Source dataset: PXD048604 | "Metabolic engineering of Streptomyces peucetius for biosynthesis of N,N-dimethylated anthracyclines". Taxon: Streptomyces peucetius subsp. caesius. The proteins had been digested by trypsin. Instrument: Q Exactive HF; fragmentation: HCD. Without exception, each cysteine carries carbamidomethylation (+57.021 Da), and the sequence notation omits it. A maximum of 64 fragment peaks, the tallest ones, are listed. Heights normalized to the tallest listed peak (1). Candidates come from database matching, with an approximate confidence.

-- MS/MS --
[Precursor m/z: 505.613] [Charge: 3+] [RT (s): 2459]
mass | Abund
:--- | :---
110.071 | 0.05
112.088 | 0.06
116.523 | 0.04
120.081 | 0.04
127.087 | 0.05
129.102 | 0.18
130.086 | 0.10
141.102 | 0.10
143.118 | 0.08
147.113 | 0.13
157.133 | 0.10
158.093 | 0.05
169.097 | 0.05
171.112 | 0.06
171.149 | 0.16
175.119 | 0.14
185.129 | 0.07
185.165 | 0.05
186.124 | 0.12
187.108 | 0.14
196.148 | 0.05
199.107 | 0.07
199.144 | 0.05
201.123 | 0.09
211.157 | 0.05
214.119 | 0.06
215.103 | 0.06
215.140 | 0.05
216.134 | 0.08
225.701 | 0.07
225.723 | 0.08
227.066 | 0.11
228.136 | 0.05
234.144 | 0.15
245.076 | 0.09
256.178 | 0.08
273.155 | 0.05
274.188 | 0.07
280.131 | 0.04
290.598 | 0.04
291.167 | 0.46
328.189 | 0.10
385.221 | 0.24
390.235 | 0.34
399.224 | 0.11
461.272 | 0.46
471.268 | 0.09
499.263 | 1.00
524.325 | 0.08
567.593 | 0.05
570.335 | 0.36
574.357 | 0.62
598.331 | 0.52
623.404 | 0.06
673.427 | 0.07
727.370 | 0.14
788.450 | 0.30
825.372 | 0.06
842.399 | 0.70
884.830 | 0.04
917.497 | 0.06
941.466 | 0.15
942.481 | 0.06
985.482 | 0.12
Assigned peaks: [(147.113, "y1 +K"), (234.144, "y2 +S"), (291.167, "y3 +G"), (390.235, "y4 +V"), (461.272, "y5 +A"), (574.357, "y6 +L"), (673.427, "y7 +V"), (788.450, "y8 +D"), (917.497, "y9 +E"), (256.178, "b2 +RV"), (385.221, "b3 +E"), (499.263, "b4 +N"), (598.331, "b5 +V"), (727.370, "b6 +E"), (842.399, "b7 +D"), (941.466, "b8 +V"), (129.102, "y1-18"), (130.086, "y1-17"), (216.134, "y2-18"), (273.155, "y3-18"), (187.108, "y4-17^2+"), (825.372, "b7-17"), (471.268, "a4"), (570.335, "a5"), (143.118, "int. AV-28"), (157.133, "int. LA-28"), (171.112, "int. AV"), (185.129, "int. LA"), (186.124, "int. NV-28"), (214.119, "int. NV"), (215.103, "int. DV"), (227.066, "int. ED-18"), (228.136, "int. AVG"), (245.076, "int. ED"), (328.189, "int. DVL"), (399.224, "int. DVLA"), (112.088, "immonium R-17")]
Potential peptides:
- RVENVEDVLAVGSK - 99%
Theoretical neutral mass: 1513.8100 Da
Backbone bonds with an ion: 12 of 13
Neutral mass: 1513.817 Da
Stretches of unproven order: R1-V2